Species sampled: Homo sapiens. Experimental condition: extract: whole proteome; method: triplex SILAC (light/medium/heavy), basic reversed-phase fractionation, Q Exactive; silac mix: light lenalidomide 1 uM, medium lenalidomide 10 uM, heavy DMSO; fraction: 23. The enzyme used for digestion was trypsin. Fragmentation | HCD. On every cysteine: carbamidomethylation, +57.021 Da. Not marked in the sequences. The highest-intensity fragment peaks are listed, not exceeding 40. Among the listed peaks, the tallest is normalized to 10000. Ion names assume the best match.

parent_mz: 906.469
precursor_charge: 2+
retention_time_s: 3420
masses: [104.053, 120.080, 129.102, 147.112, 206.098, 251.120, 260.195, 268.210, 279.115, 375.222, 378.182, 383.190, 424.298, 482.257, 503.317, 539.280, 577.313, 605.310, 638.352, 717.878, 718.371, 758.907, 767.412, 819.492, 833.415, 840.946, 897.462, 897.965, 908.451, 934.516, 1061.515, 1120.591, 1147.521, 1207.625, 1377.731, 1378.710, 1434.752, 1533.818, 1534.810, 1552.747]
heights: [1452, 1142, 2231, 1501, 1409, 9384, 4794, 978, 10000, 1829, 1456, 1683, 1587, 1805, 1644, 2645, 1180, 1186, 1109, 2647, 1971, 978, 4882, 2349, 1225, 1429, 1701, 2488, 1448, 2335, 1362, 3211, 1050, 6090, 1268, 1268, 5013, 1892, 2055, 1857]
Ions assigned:
- imm. M, 104.053
- imm. F, 120.080
- y_1-H2O, 129.102
- y_1, 147.112
- a_2, 251.120
- y_2, 260.195
- b_2, 279.115
- y_3, 375.222
- b_3, 378.182
- y_4, 503.317
- a_6, 577.313
- b_6, 605.310
- y_13++, 717.878
- y_14-NH3++, 758.907
- y_14++, 767.412
- y_7, 819.492
- b_15++, 833.415
- y_15++, 840.946
- precursor-H2O++, 897.462
- precursor-H2O++ iso1, 897.965
- y_8, 934.516
- y_9, 1120.591
- y_10, 1207.625
- y_12, 1377.731
- y_13, 1434.752
- y_14, 1533.818
- y_14 iso1, 1534.810
- b_14, 1552.747
Rank 1: MFVGGLSWDTSKKDLK, probability 99%
Modified residues: none; Calculated mass: 1810.9288 Da; Matched intensity: 81%; Backbone bonds with an ion: 12 of 15; Source protein: Heterogeneous nuclear ribonucleoprotein A/B (HNRNPAB, Q99729); Organism: Homo sapiens